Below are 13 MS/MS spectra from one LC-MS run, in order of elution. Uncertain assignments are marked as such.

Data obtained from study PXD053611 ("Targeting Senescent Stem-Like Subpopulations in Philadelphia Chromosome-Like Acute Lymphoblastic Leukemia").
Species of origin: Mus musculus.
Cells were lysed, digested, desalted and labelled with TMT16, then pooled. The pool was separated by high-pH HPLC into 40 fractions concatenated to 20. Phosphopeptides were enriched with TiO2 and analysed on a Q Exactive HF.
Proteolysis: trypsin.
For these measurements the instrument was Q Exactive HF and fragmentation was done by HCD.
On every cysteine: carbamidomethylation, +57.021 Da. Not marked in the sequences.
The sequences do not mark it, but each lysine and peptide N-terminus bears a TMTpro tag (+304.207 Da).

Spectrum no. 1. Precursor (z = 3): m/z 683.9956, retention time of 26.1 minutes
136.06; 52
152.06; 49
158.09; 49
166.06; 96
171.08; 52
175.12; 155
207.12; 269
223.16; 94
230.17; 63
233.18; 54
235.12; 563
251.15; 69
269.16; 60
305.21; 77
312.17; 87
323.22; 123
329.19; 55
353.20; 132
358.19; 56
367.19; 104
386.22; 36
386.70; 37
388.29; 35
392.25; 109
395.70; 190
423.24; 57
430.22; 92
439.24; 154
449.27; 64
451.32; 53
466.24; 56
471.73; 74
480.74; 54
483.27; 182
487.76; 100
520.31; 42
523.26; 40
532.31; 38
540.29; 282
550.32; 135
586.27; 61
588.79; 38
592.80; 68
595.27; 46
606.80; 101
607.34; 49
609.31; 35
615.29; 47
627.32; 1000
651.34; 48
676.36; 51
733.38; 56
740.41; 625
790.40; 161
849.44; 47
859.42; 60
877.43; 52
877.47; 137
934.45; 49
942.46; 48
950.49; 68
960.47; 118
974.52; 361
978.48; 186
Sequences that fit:
- SGTGS[Phospho]GGSTPHISGPGPGR (0.98)
Modifications: phosphorylation on S5; Bond coverage: 13 of 18; Taxon: Mus musculus
Fragment annotation: 175.12 = y1, 329.19 = y3, 386.22 = y4, 483.27 = y5, 540.29 = y6, 627.32 = y7, 740.41 = y8, 877.47 = y9, 439.24 = y9^2, 974.52 = y10, 487.76 = y10^2, 392.25 = b1, 449.27 = b2, 550.32 = b3, 607.34 = b4, 158.09 = y1-NH3, 312.17 = y3-NH3, 466.24 = y5-NH3, 523.26 = y6-NH3, 609.31 = y7-H2O, 532.31 = b3-H2O, 676.36 = b5-H3PO4, 733.38 = b6-H3PO4, 790.40 = b7-H3PO4, 877.43 = b8-H3PO4, 978.48 = b9-H3PO4, 606.80 = b11-H3PO4^2, 651.34 = precursor-H3PO4^3, 207.12 = int(PH-CO), 223.16 = int(HI-CO), 235.12 = int(PH), 251.15 = int(HI), 305.21 = whole tag

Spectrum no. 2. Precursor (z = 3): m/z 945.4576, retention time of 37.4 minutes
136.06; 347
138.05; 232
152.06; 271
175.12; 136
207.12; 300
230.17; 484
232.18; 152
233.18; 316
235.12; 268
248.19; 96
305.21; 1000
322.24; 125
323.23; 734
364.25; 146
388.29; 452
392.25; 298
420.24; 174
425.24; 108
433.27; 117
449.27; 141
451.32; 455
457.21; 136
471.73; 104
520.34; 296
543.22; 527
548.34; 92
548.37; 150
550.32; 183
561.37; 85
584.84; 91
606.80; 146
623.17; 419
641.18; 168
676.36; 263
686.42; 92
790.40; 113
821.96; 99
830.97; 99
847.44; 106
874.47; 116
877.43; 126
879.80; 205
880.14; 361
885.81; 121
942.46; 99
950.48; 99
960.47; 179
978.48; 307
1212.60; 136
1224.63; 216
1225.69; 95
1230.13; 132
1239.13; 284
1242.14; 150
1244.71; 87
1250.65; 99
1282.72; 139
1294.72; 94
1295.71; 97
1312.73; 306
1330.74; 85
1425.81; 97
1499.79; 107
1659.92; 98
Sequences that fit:
- SGTGS[Phospho]GGSTPHISGPGPGRPSS[Phospho]K as its M+1 isotope (0.65)
- SGTGSGGS[Phospho]TPHISGPGPGRPSS[Phospho]K as its M+1 isotope (0.10)
- SGTGSGGST[Phospho]PHISGPGPGRPSS[Phospho]K as its M+1 isotope (0.10)
Localization is not certain.
Taxon: Mus musculus
Fragment annotation, taking the likeliest candidate: 451.32 = y1, 392.25 = b1, 449.27 = b2, 550.32 = b3, 520.34 = y2-H3PO4, 584.84 = y9-H3PO4^2, 1225.69 = y10-H3PO4, 1312.73 = y11-H3PO4, 1425.81 = y12-H3PO4, 1659.92 = y14-H3PO4, 676.36 = b5-H3PO4, 790.40 = b7-H3PO4, 877.43 = b8-H3PO4, 978.48 = b9-H3PO4, 1212.60 = b11-H3PO4, 606.80 = b11-H3PO4^2, 364.25 = a1, 305.21 = whole tag

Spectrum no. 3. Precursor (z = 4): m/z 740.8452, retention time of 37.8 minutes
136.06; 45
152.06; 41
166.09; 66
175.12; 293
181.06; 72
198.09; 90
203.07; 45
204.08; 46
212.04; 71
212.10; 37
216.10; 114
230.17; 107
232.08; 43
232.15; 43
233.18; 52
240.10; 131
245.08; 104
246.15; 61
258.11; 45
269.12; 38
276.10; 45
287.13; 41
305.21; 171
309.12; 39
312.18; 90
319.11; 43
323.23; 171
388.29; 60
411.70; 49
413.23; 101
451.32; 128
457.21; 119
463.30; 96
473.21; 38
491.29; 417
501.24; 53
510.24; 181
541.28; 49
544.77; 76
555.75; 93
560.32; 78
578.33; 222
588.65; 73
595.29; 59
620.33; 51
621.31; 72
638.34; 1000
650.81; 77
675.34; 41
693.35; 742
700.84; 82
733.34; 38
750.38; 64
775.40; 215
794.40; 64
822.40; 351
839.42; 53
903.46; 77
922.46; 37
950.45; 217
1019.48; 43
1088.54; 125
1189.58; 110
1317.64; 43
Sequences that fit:
- WSDEQCASQVM[Oxidation]QTGQQHPQTHR as its M+1 isotope (0.99)
Modifications: oxidation on M11; Bond coverage: 15 of 21; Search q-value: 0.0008; Taxon: Mus musculus
Fragment annotation: 175.12 = y1, 312.18 = y2, 413.23 = y3, 541.28 = y4, 638.34 = y5, 775.40 = y6, 903.46 = y7, 1088.54 = y9, 544.77 = y9^2, 1189.58 = y10, 595.29 = y10^2, 1317.64 = y11, 491.29 = b1, 578.33 = b2, 693.35 = b3, 822.40 = b4, 950.45 = b5, 620.33 = y5-H2O, 621.31 = y5-NH3, 650.81 = y11-NH3^2, 560.32 = b2-H2O, 675.34 = b3-H2O, 463.30 = a1, 794.40 = a4, 922.46 = a5, 198.09 = int(SQ-H2O), 203.07 = int(SD), 204.08 = int(CA-CO), 216.10 = int(SQ), 232.08 = int(CA), 240.10 = int(EQ-H2O), 245.08 = int(DE), 258.11 = int(EQ), 269.12 = int(ASQ-H2O), 276.10 = int(M[Oxidation]Q), 287.13 = int(ASQ), 319.11 = int(CAS), 305.21 = whole tag

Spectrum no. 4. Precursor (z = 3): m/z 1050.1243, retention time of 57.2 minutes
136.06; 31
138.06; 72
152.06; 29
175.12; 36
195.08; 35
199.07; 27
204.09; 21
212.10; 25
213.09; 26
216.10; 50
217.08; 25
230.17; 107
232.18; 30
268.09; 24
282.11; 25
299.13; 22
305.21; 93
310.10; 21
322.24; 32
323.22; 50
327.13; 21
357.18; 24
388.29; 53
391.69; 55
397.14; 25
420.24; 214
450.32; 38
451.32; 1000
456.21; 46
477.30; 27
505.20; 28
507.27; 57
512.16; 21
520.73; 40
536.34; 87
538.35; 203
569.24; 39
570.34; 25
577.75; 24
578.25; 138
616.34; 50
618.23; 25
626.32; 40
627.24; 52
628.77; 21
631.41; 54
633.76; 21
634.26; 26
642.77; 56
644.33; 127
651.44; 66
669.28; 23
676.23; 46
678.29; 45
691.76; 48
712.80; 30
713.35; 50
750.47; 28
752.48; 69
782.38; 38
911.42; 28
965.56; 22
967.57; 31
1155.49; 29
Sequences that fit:
- DSETSSEDDSDSEDEMPVTVNTPQAR as its M+3 isotope (0.35)
- DSETSSEDDSDSEDEMPVTVN[Deamidated]TPQAR as its M+2 isotope (0.15)
- DSETSSEDDSDSEDEMPVTVNTPQ[Deamidated]AR as its M+2 isotope (0.05)
- other (0.45)
Deamidation and a 13C precursor both add about 1 Da.
Fragment annotation, taking the likeliest candidate: 175.12 = y1, 420.24 = b1, 507.27 = b2, 1155.49 = b8, 305.21 = whole tag

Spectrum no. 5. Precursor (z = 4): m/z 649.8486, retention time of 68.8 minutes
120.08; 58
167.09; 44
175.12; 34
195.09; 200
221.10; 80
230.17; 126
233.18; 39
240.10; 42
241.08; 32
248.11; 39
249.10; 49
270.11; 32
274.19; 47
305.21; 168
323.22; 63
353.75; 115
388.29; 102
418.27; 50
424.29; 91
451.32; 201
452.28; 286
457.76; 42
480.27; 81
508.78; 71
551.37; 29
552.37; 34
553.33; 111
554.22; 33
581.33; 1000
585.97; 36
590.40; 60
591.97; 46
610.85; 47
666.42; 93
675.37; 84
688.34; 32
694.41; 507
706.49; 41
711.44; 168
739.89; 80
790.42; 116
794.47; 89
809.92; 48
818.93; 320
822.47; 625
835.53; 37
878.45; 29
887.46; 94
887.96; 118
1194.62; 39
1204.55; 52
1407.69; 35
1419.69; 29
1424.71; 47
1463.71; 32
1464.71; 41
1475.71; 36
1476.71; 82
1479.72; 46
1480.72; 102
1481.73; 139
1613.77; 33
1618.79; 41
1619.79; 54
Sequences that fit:
- FELQHGTEEQQEEVRK as its M+1 isotope (0.99)
Modifications: only the fixed ones; Bond coverage: 12 of 15; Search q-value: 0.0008; Taxon: Mus musculus
Fragment annotation: 451.32 = y1, 706.49 = y3, 353.75 = y3^2, 835.53 = y4, 418.27 = y4^2, 610.85 = y7^2, 675.37 = y8^2, 739.89 = y9^2, 790.42 = y10^2, 818.93 = y11^2, 887.46 = y12^2, 591.97 = y12^3, 452.28 = b1, 581.33 = b2, 694.41 = b3, 822.47 = b4, 480.27 = b5^2, 508.78 = b6^2, 688.34 = b9^2, 590.40 = y2-NH3, 809.92 = y11-H2O^2, 878.45 = y12-H2O^2, 424.29 = a1, 553.33 = a2, 666.42 = a3, 794.47 = a4, 167.09 = int(HG-CO), 195.09 = int(HG), 120.08 = immonium F, 305.21 = whole tag, 887.96 = y12^2 13C

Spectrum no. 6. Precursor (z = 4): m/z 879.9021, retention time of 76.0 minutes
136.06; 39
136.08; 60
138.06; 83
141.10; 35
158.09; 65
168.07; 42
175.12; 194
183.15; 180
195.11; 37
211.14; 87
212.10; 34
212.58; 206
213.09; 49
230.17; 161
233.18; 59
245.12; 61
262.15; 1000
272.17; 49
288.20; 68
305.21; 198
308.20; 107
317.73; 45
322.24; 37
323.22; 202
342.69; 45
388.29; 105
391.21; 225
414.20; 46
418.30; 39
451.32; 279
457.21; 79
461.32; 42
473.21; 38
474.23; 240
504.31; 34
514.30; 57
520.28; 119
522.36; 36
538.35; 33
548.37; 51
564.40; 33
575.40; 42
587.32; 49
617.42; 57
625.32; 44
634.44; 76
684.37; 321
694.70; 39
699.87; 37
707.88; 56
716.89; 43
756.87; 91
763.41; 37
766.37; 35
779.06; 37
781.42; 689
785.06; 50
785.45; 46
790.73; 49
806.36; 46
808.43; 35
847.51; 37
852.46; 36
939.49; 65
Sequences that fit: unidentified

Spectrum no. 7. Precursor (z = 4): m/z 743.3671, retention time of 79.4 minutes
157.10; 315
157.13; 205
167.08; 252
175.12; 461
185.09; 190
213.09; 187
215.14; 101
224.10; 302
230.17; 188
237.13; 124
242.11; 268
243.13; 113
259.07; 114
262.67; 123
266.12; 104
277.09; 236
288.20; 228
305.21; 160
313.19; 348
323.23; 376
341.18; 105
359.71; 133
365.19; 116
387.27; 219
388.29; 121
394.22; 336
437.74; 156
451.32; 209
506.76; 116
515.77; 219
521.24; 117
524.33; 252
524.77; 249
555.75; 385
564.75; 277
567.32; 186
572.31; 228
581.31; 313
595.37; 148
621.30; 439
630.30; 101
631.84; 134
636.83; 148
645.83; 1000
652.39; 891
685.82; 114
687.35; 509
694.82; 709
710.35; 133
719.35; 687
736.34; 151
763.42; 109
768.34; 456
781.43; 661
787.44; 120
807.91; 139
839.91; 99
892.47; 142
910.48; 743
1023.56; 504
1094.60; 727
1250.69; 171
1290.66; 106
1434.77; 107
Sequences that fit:
- RQES[Phospho]GSS[Phospho]LEPPSGLALEDGAHVLR as its M+1 isotope (0.40)
- RQES[Phospho]GS[Phospho]SLEPPSGLALEDGAHVLR as its M+1 isotope (0.35)
- RQES[Phospho]GS[Phospho]SLEPPSGLALDEGAHVLR as its M+1 isotope (0.10)
- other (0.15)
Fragment annotation, taking the likeliest candidate: 175.12 = y1, 288.20 = y2, 387.27 = y3, 524.33 = y4, 262.67 = y4^2, 595.37 = y5, 652.39 = y6, 1250.69 = y12, 1434.77 = y14, 359.71 = b3^2, 787.44 = b4-H3PO4, 394.22 = b4-H3PO4^2, 224.10 = int(PSG-H2O), 242.11 = int(PSG), 266.12 = int(GAH), 365.19 = int(GAHV), 305.21 = whole tag

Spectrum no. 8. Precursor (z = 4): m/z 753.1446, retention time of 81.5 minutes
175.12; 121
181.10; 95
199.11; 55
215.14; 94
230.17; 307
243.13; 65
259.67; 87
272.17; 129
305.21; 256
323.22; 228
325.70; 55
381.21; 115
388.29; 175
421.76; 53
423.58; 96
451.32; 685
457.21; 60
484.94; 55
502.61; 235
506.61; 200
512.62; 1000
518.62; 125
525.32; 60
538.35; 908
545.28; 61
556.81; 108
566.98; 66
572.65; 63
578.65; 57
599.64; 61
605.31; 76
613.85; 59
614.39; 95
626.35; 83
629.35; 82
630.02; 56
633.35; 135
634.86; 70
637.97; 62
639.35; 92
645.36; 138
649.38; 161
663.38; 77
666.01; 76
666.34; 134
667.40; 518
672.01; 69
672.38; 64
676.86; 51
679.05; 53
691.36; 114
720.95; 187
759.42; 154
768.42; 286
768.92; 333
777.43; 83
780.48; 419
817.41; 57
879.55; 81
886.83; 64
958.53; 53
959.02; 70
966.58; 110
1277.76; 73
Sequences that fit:
- GRLPNNSS[Phospho]RPST[Phospho]PTISVLESK as its M+1 isotope (0.35)
- GRLPNNS[Phospho]SRPST[Phospho]PTISVLESK as its M+1 isotope (0.25)
- GRLPNNSS[Phospho]RPS[Phospho]TPTISVLESK as its M+1 isotope (0.20)
- GRLPNNS[Phospho]SRPS[Phospho]TPTISVLESK as its M+1 isotope (0.15)
Localization is not certain.
Taxon: Mus musculus
Fragment annotation, taking the likeliest candidate: 451.32 = y1, 538.35 = y2, 667.40 = y3, 780.48 = y4, 879.55 = y5, 966.58 = y6, 1277.76 = y9, 259.67 = b2^2, 421.76 = b5^2, 649.38 = y3-H2O, 614.39 = b3-NH3, 556.81 = b8-H3PO4^2, 634.86 = b9-H3PO4^2, 817.41 = b12-H3PO4^2, 305.21 = whole tag

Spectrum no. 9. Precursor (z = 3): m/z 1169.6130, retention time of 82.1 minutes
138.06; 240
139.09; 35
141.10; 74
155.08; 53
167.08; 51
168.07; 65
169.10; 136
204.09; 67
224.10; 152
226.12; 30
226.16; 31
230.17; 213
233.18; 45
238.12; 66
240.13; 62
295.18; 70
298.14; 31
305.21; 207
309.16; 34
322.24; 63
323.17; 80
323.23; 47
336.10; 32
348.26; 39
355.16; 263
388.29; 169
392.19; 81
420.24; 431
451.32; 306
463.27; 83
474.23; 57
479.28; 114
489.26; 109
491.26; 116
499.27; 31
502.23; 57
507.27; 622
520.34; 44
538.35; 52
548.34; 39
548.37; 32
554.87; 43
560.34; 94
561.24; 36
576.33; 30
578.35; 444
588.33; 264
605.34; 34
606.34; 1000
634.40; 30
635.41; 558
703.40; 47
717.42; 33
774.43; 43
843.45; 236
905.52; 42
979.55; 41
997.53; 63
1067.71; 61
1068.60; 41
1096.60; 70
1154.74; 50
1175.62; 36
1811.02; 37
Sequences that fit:
- DSVPAS[Phospho]PGVPAADFPAETEQSKPSK as its M+2 isotope (0.99)
Modifications: phosphorylation on S6; Bond coverage: 11 of 24; Taxon: Mus musculus
Fragment annotation: 451.32 = y1, 538.35 = y2, 635.41 = y3, 1067.71 = y4, 1154.74 = y5, 905.52 = y11^2, 420.24 = b1, 507.27 = b2, 606.34 = b3, 703.40 = b4, 774.43 = b5, 520.34 = y2-H2O, 489.26 = b2-H2O, 588.33 = b3-H2O, 843.45 = b6-H3PO4, 997.53 = b8-H3PO4, 1096.60 = b9-H3PO4, 479.28 = a2, 578.35 = a3, 141.10 = int(PA-CO), 155.08 = int(PG), 169.10 = int(PA), 240.13 = int(PAA), 298.14 = int(PAE), 336.10 = int(PAS[Phospho]), 355.16 = int(PAAD), 502.23 = int(PAADF), 305.21 = whole tag

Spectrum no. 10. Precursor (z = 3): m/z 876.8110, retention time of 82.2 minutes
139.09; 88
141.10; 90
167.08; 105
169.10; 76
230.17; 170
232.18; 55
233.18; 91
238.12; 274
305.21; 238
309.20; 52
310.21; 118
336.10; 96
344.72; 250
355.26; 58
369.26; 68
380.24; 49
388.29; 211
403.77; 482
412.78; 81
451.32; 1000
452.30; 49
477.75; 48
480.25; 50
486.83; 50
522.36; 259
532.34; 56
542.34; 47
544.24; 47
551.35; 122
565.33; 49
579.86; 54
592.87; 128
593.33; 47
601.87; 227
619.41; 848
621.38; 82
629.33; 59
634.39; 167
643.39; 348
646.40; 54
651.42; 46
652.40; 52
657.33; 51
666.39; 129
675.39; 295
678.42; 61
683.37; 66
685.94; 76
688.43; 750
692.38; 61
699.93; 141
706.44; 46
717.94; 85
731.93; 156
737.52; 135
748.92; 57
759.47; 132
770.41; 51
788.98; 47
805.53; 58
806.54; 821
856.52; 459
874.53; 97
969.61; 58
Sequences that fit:
- KS[Phospho]PPTTM[Oxidation]LLPAS[Phospho]PAK as its M+1 isotope (0.99)
Modifications: phosphorylation on S2, oxidation on M7 and phosphorylation on S12; Bond coverage: 5 of 14; Taxon: Mus musculus
Fragment annotation: 451.32 = y1, 522.36 = y2, 619.41 = y3, 310.21 = y3^2, 477.75 = y6^2, 737.52 = b1, 369.26 = b1^2, 688.43 = y4-H3PO4, 344.72 = y4-H3PO4^2, 759.47 = y5-H3PO4, 380.24 = y5-H3PO4^2, 856.52 = y6-H3PO4, 969.61 = y7-H3PO4, 806.54 = b2-H3PO4, 403.77 = b2-H3PO4^2, 452.30 = b3-H3PO4^2, 551.35 = b5-H3PO4^2, 601.87 = b6-H3PO4^2, 675.39 = b7-H3PO4^2, 731.93 = b8-H3PO4^2, 141.10 = int(PA-CO), 169.10 = int(PA), 336.10 = int(PAS[Phospho]), 544.24 = int(PPTTM[Oxidation]), 657.33 = int(PPTTM[Oxidation]L), 305.21 = whole tag

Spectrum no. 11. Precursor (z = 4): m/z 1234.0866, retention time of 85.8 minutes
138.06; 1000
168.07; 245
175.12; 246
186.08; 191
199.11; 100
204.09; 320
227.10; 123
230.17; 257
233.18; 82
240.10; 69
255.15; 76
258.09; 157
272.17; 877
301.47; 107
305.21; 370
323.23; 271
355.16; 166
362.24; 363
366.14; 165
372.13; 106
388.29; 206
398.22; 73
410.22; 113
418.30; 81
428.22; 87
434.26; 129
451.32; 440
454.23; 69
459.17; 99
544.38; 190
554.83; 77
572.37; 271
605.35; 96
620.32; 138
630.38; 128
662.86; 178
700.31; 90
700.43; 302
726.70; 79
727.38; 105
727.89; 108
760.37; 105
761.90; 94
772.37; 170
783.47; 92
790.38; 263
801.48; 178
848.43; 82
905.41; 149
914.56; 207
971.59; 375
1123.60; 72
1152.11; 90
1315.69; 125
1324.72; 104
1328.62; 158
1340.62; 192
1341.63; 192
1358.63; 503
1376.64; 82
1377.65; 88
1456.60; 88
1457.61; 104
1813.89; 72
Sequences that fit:
- GPIQTLGHTDESASDKGPTQM[Oxidation]PCNSLQPEQVDSFQSS[Phospho]PR as its M+2 isotope (0.70)
- GPIQTLGHTDESASDKGP[Oxidation]TQMPCNSLQPEQVDSFQSS[Phospho]PR as its M+2 isotope (0.05)
- GPIQTLGHTDESASDKGPTQMP[Oxidation]CNSLQPEQVDSFQSS[Phospho]PR as its M+2 isotope (0.05)
- GPIQTLGHTDESASDKGPTQM[Oxidation]PCNSLQPEQVDSFQS[Phospho]SPR as its M+2 isotope (0.05)
Localization is not certain.
Taxon: Mus musculus
Fragment annotation, taking the likeliest candidate: 175.12 = y1, 272.17 = y2, 1456.60 = y12, 362.24 = b1, 572.37 = b3, 700.43 = b4, 801.48 = b5, 914.56 = b6, 971.59 = b7, 554.83 = b8^2, 605.35 = b9^2, 1324.72 = b10, 662.86 = b10^2, 727.38 = b11^2, 1813.89 = b15, 1123.60 = b16^2, 1152.11 = b17^2, 255.15 = y2-NH3, 428.22 = y4-H3PO4, 790.38 = y7-H3PO4, 905.41 = y8-H3PO4, 1358.63 = y12-H3PO4, 783.47 = b5-H2O, 761.90 = b12-H2O^2, 544.38 = a3, 199.11 = int(PT), 227.10 = int(PE), 258.09 = int(PC), 355.16 = int(QPE), 372.13 = int(PCN), 454.23 = int(PEQV), 459.17 = int(PCNS), 700.31 = int(PCNSLQ), 305.21 = whole tag, 727.89 = b11^2 13C, 1457.61 = y12 13C

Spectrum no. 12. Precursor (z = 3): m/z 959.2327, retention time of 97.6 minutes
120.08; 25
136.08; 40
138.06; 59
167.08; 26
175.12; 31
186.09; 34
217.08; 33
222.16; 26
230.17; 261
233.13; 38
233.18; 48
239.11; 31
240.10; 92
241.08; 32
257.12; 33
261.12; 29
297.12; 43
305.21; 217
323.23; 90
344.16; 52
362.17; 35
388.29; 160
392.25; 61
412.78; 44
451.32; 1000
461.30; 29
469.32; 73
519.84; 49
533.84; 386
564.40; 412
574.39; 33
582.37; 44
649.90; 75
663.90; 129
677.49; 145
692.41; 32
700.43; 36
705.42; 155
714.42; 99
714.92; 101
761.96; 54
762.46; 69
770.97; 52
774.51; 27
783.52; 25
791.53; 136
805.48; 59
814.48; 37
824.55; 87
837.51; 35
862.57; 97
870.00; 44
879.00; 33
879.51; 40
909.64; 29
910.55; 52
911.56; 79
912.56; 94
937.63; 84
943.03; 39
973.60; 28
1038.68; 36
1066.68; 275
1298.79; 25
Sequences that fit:
- SKLEPYTLSEQQANLIK as its M+1 isotope (0.99)
Modifications: only the fixed ones; Bond coverage: 16 of 16; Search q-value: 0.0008; Taxon: Mus musculus
Fragment annotation: 451.32 = y1, 564.40 = y2, 677.49 = y3, 791.53 = y4, 862.57 = y5, 392.25 = b1, 824.55 = b2, 412.78 = b2^2, 937.63 = b3, 469.32 = b3^2, 1066.68 = b4, 533.84 = b4^2, 582.37 = b5^2, 663.90 = b6^2, 714.42 = b7^2, 770.97 = b8^2, 814.48 = b9^2, 879.00 = b10^2, 943.03 = b11^2, 774.51 = y4-NH3, 973.60 = y6-NH3, 705.42 = b7-H2O^2, 761.96 = b8-H2O^2, 805.48 = b9-H2O^2, 870.00 = b10-H2O^2, 909.64 = a3, 1038.68 = a4, 186.09 = int(AN), 217.08 = int(SE), 233.13 = int(PY-CO), 257.12 = int(QQ), 261.12 = int(PY), 344.16 = int(PYT-H2O), 362.17 = int(PYT), 136.08 = immonium Y, 305.21 = whole tag, 714.92 = b7^2 13C, 762.46 = b8-H2O^2 13C, 879.51 = b10^2 13C

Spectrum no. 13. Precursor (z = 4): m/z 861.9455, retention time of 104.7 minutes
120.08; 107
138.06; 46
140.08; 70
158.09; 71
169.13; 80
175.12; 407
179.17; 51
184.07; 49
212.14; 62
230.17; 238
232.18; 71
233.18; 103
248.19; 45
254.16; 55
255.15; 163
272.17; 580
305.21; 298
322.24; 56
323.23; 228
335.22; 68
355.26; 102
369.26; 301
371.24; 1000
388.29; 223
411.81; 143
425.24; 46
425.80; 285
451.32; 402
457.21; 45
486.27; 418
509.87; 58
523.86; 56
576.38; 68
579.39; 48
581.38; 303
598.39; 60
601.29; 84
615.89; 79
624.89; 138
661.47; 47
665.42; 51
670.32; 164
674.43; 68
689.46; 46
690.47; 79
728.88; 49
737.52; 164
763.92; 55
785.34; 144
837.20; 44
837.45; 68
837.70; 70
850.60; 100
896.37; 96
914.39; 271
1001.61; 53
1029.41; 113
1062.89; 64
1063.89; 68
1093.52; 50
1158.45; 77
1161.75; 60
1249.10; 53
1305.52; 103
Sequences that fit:
- KLPVDSVFNKFEDEDS[Phospho]DDVPR as its M+1 isotope (0.95)
Modifications: phosphorylation on S16; Bond coverage: 11 of 20; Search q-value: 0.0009; Taxon: Mus musculus
Fragment annotation: 175.12 = y1, 272.17 = y2, 371.24 = y3, 486.27 = y4, 601.29 = y5, 737.52 = b1, 369.26 = b1^2, 850.60 = b2, 425.80 = b2^2, 523.86 = b4^2, 1161.75 = b5, 581.38 = b5^2, 624.89 = b6^2, 674.43 = b7^2, 158.09 = y1-NH3, 254.16 = y2-H2O, 255.15 = y2-NH3, 670.32 = y6-H3PO4, 785.34 = y7-H3PO4, 914.39 = y8-H3PO4, 1029.41 = y9-H3PO4, 1158.45 = y10-H3PO4, 1305.52 = y11-H3PO4, 615.89 = b6-H2O^2, 665.42 = b7-H2O^2, 837.20 = precursor-H3PO4^4, 425.24 = int(LPVD), 120.08 = immonium F, 305.21 = whole tag, 837.45 = precursor-H3PO4^4 13C, 837.70 = precursor-H3PO4^4 13C2